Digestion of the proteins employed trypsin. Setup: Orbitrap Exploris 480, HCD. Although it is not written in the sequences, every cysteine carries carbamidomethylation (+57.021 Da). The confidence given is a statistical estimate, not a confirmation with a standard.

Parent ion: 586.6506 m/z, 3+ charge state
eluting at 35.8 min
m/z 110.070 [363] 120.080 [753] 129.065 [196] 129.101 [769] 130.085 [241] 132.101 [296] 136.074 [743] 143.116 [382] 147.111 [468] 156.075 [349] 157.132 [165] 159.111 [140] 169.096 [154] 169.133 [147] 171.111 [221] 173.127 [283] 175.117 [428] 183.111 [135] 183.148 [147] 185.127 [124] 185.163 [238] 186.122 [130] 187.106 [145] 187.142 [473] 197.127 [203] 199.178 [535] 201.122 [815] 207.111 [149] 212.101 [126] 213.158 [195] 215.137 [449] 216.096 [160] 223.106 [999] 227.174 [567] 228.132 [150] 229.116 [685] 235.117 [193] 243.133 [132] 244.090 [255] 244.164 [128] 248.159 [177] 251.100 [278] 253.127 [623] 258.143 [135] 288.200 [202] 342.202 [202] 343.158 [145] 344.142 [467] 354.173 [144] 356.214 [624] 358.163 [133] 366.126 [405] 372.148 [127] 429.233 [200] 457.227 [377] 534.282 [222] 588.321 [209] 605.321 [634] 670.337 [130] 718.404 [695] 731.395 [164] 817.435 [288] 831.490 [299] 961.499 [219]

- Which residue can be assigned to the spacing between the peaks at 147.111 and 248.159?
  gap=101.048; residue=threonine (T); residue mass=101.048

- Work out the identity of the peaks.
  147.111: y1
248.159: y2
534.282: y5
605.321: y6
718.404: y7
831.490: y8
229.116: b2
344.142: b3
457.227: b4
670.337: b6
129.101: y1-H2O
130.085: y1-NH3
201.122: a2
429.233: a4
343.158: internal VNE
372.148: internal NEQ

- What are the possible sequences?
  - VEDLVNEQILANTATK, confident, 99%

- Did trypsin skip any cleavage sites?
  No.

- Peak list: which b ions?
  b2, b3, b4 and b6.